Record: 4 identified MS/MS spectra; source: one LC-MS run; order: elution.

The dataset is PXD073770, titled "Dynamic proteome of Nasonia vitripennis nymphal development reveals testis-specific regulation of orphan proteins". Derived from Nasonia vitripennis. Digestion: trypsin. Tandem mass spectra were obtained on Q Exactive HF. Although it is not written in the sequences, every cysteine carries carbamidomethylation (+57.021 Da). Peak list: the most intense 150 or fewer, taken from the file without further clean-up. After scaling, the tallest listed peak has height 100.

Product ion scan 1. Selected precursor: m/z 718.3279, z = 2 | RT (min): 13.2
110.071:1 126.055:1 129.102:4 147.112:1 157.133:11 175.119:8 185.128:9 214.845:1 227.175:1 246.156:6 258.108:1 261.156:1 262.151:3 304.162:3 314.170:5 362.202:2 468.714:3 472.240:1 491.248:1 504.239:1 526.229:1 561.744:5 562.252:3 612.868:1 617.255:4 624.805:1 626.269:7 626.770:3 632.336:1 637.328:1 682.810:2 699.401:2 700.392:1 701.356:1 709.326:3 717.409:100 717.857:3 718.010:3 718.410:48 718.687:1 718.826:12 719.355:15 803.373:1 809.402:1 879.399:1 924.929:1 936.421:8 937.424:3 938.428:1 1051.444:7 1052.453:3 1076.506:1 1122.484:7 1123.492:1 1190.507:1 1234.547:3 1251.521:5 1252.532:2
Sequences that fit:
1. ALEADGCSKEEAR: 0.99
Fragment ions: a2 = 157.133 | y1 = 175.119 | b2 = 185.128 | y2 = 246.156 | b3 = 314.170 | y8++ = 468.714 | y4 = 504.239 | y9++ = 526.229 | y10++ = 561.744 | y11-H2O++ = 617.255 | y11++ = 626.269 | y11++ 13C = 626.770 | y5 = 632.336 | y12++ = 682.810 | y6-H2O = 701.356 | precursor-H2O++ = 709.326 | y7 = 879.399 | y8 = 936.421 | y8 13C = 937.424 | y8 13C2 = 938.428 | y9 = 1051.444 | y9 13C = 1052.453 | y10 = 1122.484 | y10 13C = 1123.492 | b11 = 1190.507 | y11 = 1251.521 | y11 13C = 1252.532

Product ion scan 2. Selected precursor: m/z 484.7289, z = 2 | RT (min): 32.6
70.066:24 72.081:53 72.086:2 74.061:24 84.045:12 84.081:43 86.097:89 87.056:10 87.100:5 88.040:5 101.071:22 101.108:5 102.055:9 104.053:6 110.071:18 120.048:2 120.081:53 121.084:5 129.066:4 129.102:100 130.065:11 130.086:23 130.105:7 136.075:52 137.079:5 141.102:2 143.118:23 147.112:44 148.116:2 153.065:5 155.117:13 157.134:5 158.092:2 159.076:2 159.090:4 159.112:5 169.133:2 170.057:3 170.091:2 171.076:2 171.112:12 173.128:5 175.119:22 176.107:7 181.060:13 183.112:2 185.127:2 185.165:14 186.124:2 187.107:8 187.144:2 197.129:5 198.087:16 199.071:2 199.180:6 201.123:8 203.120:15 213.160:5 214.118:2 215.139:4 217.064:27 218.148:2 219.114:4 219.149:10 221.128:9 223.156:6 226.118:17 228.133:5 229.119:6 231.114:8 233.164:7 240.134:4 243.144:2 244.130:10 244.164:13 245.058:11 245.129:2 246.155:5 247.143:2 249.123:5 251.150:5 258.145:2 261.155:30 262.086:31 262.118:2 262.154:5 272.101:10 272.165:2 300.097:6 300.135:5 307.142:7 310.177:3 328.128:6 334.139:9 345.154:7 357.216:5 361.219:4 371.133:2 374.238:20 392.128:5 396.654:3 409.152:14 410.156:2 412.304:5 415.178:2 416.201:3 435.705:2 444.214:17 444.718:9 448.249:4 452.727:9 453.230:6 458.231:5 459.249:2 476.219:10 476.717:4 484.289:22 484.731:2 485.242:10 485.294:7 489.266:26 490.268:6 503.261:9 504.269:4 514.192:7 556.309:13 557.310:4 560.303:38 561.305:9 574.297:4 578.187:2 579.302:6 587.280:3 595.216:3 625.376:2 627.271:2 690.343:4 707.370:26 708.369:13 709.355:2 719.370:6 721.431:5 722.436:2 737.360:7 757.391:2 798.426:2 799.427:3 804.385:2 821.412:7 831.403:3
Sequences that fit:
1. M(+15.99)NFADLNK: 0.99
Fragment ions: immonium K-NH3 = 84.081 | immonium L/I = 86.097 | immonium N = 87.056 | immonium L/I 13C = 87.100 | immonium D = 88.040 | immonium K = 101.108 | immonium M = 104.053 | a1 = 120.048 | immonium F = 120.081 | immonium F 13C = 121.084 | y1-H2O = 129.102 | y1-NH3 = 130.086 | y1-H2O 13C = 130.105 | y1 = 147.112 | y1 13C = 148.116 | b2-CH4SO = 198.087 | y2-H2O = 243.144 | y2-NH3 = 244.130 | b2-NH3 = 245.058 | y2 = 261.155 | b2 = 262.086 | int. FAD = 334.139 | b3-CH4SO = 345.154 | y3-NH3 = 357.216 | y3 = 374.238 | b3-NH3 = 392.128 | b3 = 409.152 | b3 13C = 410.156 | precursor-CH4SO++ = 452.727 | precursor-CH4SO++ 13C = 453.230 | precursor-NH3++ = 476.219 | precursor-NH3++ 13C = 476.717 | precursor++ = 484.731 | y4 = 489.266 | y4 13C = 490.268 | y5 = 560.303 | y5 13C = 561.305 | b5-NH3 = 578.187 | b5 = 595.216 | y6-NH3 = 690.343 | y6 = 707.370 | y6 13C = 708.369 | y7-NH3 = 804.385 | y7 = 821.412

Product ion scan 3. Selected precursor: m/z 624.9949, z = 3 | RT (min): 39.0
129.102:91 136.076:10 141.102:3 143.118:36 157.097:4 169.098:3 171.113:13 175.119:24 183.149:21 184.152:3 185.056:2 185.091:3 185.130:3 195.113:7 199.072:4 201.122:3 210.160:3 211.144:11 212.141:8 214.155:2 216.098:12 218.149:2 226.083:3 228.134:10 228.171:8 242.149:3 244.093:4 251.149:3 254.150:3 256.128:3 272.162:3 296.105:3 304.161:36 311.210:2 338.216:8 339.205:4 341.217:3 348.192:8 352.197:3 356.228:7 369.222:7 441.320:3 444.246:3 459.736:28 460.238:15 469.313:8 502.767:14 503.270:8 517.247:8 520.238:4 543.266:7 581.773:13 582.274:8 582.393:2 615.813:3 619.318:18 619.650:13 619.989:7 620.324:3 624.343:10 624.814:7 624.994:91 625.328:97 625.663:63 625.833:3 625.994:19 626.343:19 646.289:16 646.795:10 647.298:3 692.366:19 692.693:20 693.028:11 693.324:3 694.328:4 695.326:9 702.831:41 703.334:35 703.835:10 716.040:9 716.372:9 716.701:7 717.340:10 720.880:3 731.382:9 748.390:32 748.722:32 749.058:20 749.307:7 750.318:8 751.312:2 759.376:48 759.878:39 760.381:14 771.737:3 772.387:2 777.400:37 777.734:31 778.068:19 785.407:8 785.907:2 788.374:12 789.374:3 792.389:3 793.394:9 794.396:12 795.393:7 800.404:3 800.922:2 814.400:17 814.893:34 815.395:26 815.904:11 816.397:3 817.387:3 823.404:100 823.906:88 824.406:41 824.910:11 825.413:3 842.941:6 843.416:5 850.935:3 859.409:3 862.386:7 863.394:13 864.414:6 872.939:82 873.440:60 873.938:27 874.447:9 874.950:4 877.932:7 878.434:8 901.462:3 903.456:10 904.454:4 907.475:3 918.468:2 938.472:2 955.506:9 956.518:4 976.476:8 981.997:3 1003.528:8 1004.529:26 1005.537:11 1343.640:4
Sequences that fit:
1. KVQIIEEDLERSEER: 0.99
Fragment ions: y1 = 175.119 | b2-H2O = 210.160 | b2-NH3 = 211.144 | int. QI-CO = 214.155 | int. VQ = 228.134 | b2 = 228.171 | int. QI = 242.149 | y2 = 304.161 | b3-H2O = 338.216 | b3-NH3 = 339.205 | int. VQI = 341.217 | b3 = 356.228 | a4 = 441.320 | y7++ = 459.736 | y7++ 13C = 460.238 | b4 = 469.313 | y8++ = 517.247 | y4 = 520.238 | y9++ = 581.773 | y9++ 13C = 582.274 | b5 = 582.393 | precursor-NH3+++ = 619.318 | precursor-NH3+++ 13C = 619.650 | precursor-NH3+++ 13C2 = 619.989 | precursor-NH3+++ 13C3 = 620.324 | precursor+++ = 624.994 | precursor+++ 13C = 625.328 | precursor+++ 13C2 = 625.663 | precursor+++ 13C3 = 625.994 | y10++ = 646.289 | y10++ 13C = 646.795 | y10++ 13C2 = 647.298 | y11-NH3++ = 694.328 | y11++ = 702.831 | y11++ 13C = 703.334 | y11++ 13C2 = 703.835 | b12++ = 720.880 | y12++ = 759.376 | y12++ 13C = 759.878 | y12++ 13C2 = 760.381 | b13++ = 785.407 | b13++ 13C = 785.907 | y13-H2O++ = 814.400 | y13-NH3++ = 814.893 | y13-NH3++ 13C = 815.395 | y13-NH3++ 13C2 = 815.904 | y13++ = 823.404 | y13++ 13C = 823.906 | y13++ 13C2 = 824.406 | y13++ 13C3 = 824.910 | y14++ = 872.939 | y14++ 13C = 873.440 | y14++ 13C2 = 873.938 | y14++ 13C3 = 874.447 | y7 = 918.468 | b8-NH3 = 938.472 | b8 = 955.506 | b8 13C = 956.518

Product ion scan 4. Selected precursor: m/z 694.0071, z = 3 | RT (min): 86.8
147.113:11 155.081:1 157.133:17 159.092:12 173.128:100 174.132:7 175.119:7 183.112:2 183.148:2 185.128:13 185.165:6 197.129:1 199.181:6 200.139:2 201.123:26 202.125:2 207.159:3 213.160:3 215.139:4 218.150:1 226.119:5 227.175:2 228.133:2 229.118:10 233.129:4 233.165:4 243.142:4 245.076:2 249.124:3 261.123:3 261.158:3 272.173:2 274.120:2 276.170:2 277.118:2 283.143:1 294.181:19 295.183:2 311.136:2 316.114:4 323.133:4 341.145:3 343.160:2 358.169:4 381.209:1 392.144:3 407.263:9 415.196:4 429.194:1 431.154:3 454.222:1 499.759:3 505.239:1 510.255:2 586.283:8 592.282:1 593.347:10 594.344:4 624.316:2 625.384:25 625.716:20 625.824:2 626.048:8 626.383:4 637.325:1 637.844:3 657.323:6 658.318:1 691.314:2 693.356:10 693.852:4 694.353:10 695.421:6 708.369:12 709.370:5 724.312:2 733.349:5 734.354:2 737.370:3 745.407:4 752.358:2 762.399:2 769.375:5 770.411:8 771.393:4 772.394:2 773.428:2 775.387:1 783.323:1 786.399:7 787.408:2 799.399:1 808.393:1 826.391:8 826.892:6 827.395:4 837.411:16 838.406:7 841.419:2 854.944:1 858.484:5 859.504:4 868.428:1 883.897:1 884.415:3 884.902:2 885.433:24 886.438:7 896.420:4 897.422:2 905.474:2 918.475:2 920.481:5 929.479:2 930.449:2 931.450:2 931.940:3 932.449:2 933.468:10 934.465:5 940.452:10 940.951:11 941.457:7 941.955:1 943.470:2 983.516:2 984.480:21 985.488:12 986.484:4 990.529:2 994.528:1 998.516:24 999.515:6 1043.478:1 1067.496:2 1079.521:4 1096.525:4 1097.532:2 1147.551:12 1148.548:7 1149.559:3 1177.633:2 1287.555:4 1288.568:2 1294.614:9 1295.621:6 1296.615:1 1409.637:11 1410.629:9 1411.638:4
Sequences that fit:
1. SILDNKDFYFEDWLFK: 0.99
Fragment ions: y1 = 147.113 | immonium W = 159.092 | a2 = 173.128 | a2 13C = 174.132 | b2-H2O = 183.112 | int. IL-CO = 199.181 | b2 = 201.123 | b2 13C = 202.125 | int. IL = 227.175 | int. LD = 229.118 | int. LF-CO = 233.165 | int. ED = 245.076 | int. FE-CO = 249.124 | int. LF = 261.158 | y2-H2O = 276.170 | int. FE = 277.118 | int. FY-CO = 283.143 | y2 = 294.181 | y2 13C = 295.183 | int. FY = 311.136 | int. LDN = 343.160 | int. DNK = 358.169 | int. FED = 392.144 | y3 = 407.263 | int. DWL = 415.196 | int. EDW = 431.154 | int. NKDF = 505.239 | y4 = 593.347 | y4 13C = 594.344 | y5 = 708.369 | y5 13C = 709.370 | y11++ = 769.375 | b7 = 786.399 | b7 13C = 787.408 | y12++ = 826.391 | y12++ 13C = 826.892 | y12++ 13C2 = 827.395 | y6 = 837.411 | y13++ = 883.897 | a8 = 905.474 | y14-H2O++ = 931.450 | y14-NH3++ = 931.940 | y14-NH3++ 13C = 932.449 | b8 = 933.468 | b8 13C = 934.465 | y14++ = 940.452 | y14++ 13C = 940.951 | y14++ 13C2 = 941.457 | y14++ 13C3 = 941.955 | y7 = 984.480 | y7 13C = 985.488 | y7 13C2 = 986.484 | b9 = 1096.525 | b9 13C = 1097.532 | y8 = 1147.551 | y8 13C = 1148.548 | y8 13C2 = 1149.559 | y9 = 1294.614 | y9 13C = 1295.621 | y9 13C2 = 1296.615 | y10 = 1409.637 | y10 13C = 1410.629 | y10 13C2 = 1411.638